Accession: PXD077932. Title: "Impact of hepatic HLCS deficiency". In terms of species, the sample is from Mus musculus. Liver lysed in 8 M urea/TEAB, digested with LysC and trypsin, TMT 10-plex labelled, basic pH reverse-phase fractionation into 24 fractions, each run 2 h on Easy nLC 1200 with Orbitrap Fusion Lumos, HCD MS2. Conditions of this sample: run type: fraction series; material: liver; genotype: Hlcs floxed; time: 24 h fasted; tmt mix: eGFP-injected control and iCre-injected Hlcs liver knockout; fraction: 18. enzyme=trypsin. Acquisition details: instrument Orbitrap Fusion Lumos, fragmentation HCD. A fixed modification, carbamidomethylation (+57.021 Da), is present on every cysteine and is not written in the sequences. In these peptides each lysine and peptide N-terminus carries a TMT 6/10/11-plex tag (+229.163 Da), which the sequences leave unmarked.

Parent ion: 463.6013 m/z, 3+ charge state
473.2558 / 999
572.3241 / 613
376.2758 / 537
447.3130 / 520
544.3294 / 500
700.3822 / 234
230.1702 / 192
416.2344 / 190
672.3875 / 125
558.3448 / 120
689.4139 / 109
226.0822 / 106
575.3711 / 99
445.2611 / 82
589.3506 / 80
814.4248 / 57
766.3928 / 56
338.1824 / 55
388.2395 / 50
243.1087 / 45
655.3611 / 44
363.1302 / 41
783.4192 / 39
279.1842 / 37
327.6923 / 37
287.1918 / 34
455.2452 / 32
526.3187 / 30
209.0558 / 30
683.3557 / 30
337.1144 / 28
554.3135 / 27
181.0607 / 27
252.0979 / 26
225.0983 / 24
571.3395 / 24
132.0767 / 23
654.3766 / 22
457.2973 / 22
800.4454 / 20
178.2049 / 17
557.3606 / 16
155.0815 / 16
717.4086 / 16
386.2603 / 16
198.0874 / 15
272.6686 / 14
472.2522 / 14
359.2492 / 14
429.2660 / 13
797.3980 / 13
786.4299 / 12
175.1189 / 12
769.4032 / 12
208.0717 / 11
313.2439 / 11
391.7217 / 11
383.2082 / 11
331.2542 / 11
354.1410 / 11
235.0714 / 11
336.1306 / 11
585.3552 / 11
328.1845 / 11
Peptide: GEGVQNQAK - firm
Precursor error: -0.3 ppm | Matched intensity: 82% | Backbone bonds with an ion: 8 of 8 | Source protein: Ribosome-binding protein 1 (Rrbp1, Q99PL5) | Protein's organism: Mus musculus
Peaks accounted for:
473.2558 / 999 = b3
572.3241 / 613 = b4
376.2758 / 537 = y1
447.3130 / 520 = y2
544.3294 / 500 = a4
700.3822 / 234 = b5
230.1702 / 192 = cleaved tag
416.2344 / 190 = b2
672.3875 / 125 = y4-NH3
558.3448 / 120 = y3-NH3
689.4139 / 109 = y4
226.0822 / 106 = unassigned
575.3711 / 99 = y3
445.2611 / 82 = a3
589.3506 / 80 = unassigned
814.4248 / 57 = b6
766.3928 / 56 = unassigned
338.1824 / 55 = unassigned
388.2395 / 50 = a2
243.1087 / 45 = int QN
655.3611 / 44 = unassigned
363.1302 / 41 = unassigned
783.4192 / 39 = unassigned
279.1842 / 37 = unassigned
327.6923 / 37 = unassigned
287.1918 / 34 = b1
455.2452 / 32 = b3-H2O
526.3187 / 30 = unassigned
209.0558 / 30 = unassigned
683.3557 / 30 = b5-NH3
337.1144 / 28 = unassigned
554.3135 / 27 = b4-H2O
181.0607 / 27 = unassigned
252.0979 / 26 = unassigned
225.0983 / 24 = unassigned
571.3395 / 24 = unassigned
132.0767 / 23 = unassigned
654.3766 / 22 = unassigned
457.2973 / 22 = unassigned
800.4454 / 20 = y5-NH3
178.2049 / 17 = unassigned
557.3606 / 16 = y3-H2O
155.0815 / 16 = unassigned
717.4086 / 16 = unassigned
386.2603 / 16 = unassigned
198.0874 / 15 = unassigned
272.6686 / 14 = unassigned
472.2522 / 14 = unassigned
359.2492 / 14 = y1-NH3
429.2660 / 13 = unassigned
797.3980 / 13 = b6-NH3
786.4299 / 12 = a6
175.1189 / 12 = unassigned
769.4032 / 12 = unassigned
208.0717 / 11 = unassigned
313.2439 / 11 = unassigned
391.7217 / 11 = unassigned
383.2082 / 11 = unassigned
331.2542 / 11 = unassigned
354.1410 / 11 = unassigned
235.0714 / 11 = unassigned
336.1306 / 11 = unassigned
585.3552 / 11 = unassigned
328.1845 / 11 = unassigned